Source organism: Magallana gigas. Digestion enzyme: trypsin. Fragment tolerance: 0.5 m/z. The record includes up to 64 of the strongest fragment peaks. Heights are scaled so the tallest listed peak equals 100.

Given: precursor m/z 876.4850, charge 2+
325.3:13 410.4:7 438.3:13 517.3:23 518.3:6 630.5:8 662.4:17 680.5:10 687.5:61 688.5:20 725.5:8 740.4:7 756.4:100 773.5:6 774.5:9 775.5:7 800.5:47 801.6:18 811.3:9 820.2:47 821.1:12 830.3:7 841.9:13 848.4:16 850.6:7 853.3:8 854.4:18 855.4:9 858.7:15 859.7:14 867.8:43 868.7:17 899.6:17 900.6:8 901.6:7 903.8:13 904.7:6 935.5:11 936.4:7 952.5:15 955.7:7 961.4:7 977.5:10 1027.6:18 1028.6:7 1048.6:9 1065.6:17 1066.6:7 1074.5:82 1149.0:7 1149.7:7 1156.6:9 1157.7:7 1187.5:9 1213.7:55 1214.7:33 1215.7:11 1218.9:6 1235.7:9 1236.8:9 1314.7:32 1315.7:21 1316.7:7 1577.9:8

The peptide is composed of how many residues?
Residues: 16.

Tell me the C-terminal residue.
Residue: arginine (R).

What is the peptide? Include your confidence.
LPNLTGEQVLGLNLDR, 99%

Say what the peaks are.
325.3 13 b3
410.4 7 a4
438.3 13 b4
517.3 23 y4
518.3 6 y4 M+1
630.5 8 y5
662.4 17 ?
680.5 10 ?
687.5 61 y6
688.5 20 y6 M+1
725.5 8 b7
740.4 7 ?
756.4 100 ?
773.5 6 ?
774.5 9 ?
775.5 7 ?
800.5 47 y7
801.6 18 y7 M+1
811.3 9 ?
820.2 47 y15++
821.1 12 ?
830.3 7 ?
841.9 13 ?
848.4 16 ?
850.6 7 ?
853.3 8 ?
854.4 18 ?
855.4 9 ?
858.7 15 ?
859.7 14 ?
867.8 43 prec-H2O++
868.7 17 ?
899.6 17 y8
900.6 8 y8 M+1
901.6 7 ?
903.8 13 ?
904.7 6 ?
935.5 11 b9-NH3
936.4 7 b9-NH3 M+1
952.5 15 b9
955.7 7 ?
961.4 7 ?
977.5 10 ?
1027.6 18 y9
1028.6 7 y9 M+1
1048.6 9 b10-NH3
1065.6 17 b10
1066.6 7 b10 M+1
1074.5 82 ?
1149.0 7 ?
1149.7 7 ?
1156.6 9 y10
1157.7 7 y10 M+1
1187.5 9 ?
1213.7 55 y11
1214.7 33 y11 M+1
1215.7 11 ?
1218.9 6 ?
1235.7 9 b12
1236.8 9 ?
1314.7 32 y12
1315.7 21 y12 M+1
1316.7 7 ?
1577.9 8 b15

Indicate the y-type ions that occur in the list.
y4, y5, y6, y7, y8, y9, y10, y11, y12 and y15.

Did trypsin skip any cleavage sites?
The peptide contains none.

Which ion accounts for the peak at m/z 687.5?
The ion y6 gives the peak at m/z 687.5; it corresponds to the last 6 residues (GLNLDR), charge 1+.

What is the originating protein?
Small ribosomal subunit protein bS16m (A0A8W8HKU5), residues 61 to 76; the same sequence is also encoded elsewhere (other genes: 2).